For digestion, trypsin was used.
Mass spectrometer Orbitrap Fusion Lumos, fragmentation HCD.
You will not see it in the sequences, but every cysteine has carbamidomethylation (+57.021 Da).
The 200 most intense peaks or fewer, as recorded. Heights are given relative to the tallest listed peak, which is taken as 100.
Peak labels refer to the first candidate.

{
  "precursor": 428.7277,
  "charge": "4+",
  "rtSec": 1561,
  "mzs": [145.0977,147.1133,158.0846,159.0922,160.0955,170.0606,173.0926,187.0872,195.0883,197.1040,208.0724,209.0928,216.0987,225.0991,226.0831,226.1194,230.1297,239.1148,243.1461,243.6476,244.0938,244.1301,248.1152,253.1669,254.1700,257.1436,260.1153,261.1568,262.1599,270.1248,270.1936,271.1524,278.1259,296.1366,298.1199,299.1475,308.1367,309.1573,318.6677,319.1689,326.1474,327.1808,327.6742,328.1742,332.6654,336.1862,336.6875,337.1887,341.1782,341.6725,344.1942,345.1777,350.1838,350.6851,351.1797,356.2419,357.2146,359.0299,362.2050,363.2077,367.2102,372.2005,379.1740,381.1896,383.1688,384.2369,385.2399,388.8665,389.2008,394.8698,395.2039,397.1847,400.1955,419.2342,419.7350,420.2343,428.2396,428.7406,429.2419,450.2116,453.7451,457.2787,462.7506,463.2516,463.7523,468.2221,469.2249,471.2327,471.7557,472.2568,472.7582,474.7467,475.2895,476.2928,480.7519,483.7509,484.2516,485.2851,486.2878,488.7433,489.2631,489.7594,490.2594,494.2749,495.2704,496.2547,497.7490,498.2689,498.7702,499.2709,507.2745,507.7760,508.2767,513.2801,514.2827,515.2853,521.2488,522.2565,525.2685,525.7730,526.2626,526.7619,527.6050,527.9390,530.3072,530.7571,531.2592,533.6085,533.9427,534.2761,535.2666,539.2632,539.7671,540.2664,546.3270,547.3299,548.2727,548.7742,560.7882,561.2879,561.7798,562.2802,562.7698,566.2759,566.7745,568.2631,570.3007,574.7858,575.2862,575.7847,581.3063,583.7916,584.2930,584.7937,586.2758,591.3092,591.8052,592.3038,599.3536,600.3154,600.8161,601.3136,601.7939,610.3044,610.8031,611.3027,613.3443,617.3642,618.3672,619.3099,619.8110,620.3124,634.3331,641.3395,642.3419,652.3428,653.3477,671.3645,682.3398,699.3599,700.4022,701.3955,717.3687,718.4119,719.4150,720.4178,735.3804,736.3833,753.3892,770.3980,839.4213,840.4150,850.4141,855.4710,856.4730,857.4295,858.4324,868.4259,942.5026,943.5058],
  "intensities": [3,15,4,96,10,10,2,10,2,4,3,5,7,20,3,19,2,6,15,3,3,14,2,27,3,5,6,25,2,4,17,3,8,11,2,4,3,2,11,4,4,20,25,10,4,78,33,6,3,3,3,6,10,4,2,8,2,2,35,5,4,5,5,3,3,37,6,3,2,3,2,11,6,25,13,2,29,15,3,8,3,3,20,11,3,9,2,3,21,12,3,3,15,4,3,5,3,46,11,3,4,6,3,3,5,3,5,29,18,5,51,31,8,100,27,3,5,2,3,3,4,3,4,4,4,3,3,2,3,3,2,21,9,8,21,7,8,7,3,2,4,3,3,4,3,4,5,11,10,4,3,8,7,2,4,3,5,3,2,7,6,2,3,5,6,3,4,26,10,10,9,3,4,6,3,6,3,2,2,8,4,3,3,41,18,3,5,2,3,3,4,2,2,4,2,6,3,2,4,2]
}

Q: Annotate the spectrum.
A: 147.11 y1 +K; 261.16 y2 +N; 362.21 y3 +T; 475.29 y4 +L; 546.33 y5 +A; 617.36 y6 +A; 718.41 y7 +T; 855.47 y8 +H; 942.50 y9 +S; 471.76 y9²⁺; 507.27 y10²⁺ +A; 600.32 y11²⁺ +W; 533.61 y14³⁺ +RNE; 270.19 b2 +LR; 384.24 b3 +N; 513.28 b4 +E; 257.14 b4²⁺; 699.36 b5 +W; 350.18 b5²⁺; 770.40 b6 +A; 857.43 b7 +S; 497.75 b8²⁺ +H; 548.27 b9²⁺ +T; 583.79 b10²⁺ +A; 619.31 b11²⁺ +A; 243.15 y2-H2O; 244.13 y2-NH3; 344.19 y3-H2O; 345.18 y3-NH3; 173.09 y3-NH3²⁺; 457.28 y4-H2O; 599.35 y6-H2O; 700.40 y7-H2O; 419.23 y8-H2O²⁺; 462.75 y9-H2O²⁺; 498.27 y10-H2O²⁺; 591.31 y11-H2O²⁺; 591.81 y11-NH3²⁺; 253.17 b2-NH3; 367.21 b3-NH3; 495.27 b4-H2O; 496.25 b4-NH3; 682.34 b5-NH3; 341.18 b5-H2O²⁺; 341.67 b5-NH3²⁺; 839.42 b7-H2O; 488.74 b8-H2O²⁺; 539.26 b9-H2O²⁺; 574.79 b10-H2O²⁺; 610.30 b11-H2O²⁺; 717.37 b13-H2O²⁺; 356.24 a3; 485.29 a4; 671.36 a5; 197.10 internal SH-CO; 216.10 internal TN; 225.10 internal SH; 226.08 internal NE-H2O; 239.11 internal HT; 244.09 internal NE; 271.15 internal RN; 278.13 internal ASH-H2O; 296.14 internal ASH; 308.14 internal SHT-H2O; 326.15 internal SHT; 357.21 internal TAAL; 381.19 internal HTAA; 397.18 internal ASHT; 400.20 internal RNE; 586.28 internal RNEW; 159.09 imm(W); 160.10 imm(W) iso1; 254.17 b2-NH3 iso1; 262.16 y2 iso1; 350.69 b5²⁺ iso1; 363.21 y3 iso1; 385.24 b3 iso1; 419.74 y8-H2O²⁺ iso1; 420.23 y8-H2O²⁺ iso2; 463.25 y9-H2O²⁺ iso1; 463.75 y9-H2O²⁺ iso2; 472.26 y9²⁺ iso1; 472.76 y9²⁺ iso2; 476.29 y4 iso1; 486.29 a4 iso1; 498.77 y10-H2O²⁺ iso1; 499.27 y10-H2O²⁺ iso2; 507.78 y10²⁺ iso1; 508.28 y10²⁺ iso2; 514.28 b4 iso1; 515.29 b4 iso2; 533.94 y14³⁺ iso1; 534.28 y14³⁺ iso2; 539.77 b9-H2O²⁺ iso1; 540.27 b9-H2O²⁺ iso2; 547.33 y5 iso1; 548.77 b9²⁺ iso1; 575.29 b10-H2O²⁺ iso1; 575.78 b10-H2O²⁺ iso2; 584.29 b10²⁺ iso1; 584.79 b10²⁺ iso2; 592.30 y11-NH3²⁺ iso1; 600.82 y11²⁺ iso1; 601.31 y11²⁺ iso2; 610.80 b11-H2O²⁺ iso1; 611.30 b11-H2O²⁺ iso2; 618.37 y6 iso1; 619.81 b11²⁺ iso1; 620.31 b11²⁺ iso2; 719.42 y7 iso1; 720.42 y7 iso2; 856.47 y8 iso1; 858.43 b7 iso1; 943.51 y9 iso1

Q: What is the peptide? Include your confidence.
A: LRNEWASHTAALTNK
Probability correct: 99%

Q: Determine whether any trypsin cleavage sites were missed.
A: Missed cleavage count: 1; located after R2.

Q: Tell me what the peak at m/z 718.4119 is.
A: The peak at m/z 718.4119 belongs to y7, i.e. the last 7 residues (TAALTNK), charge 1+.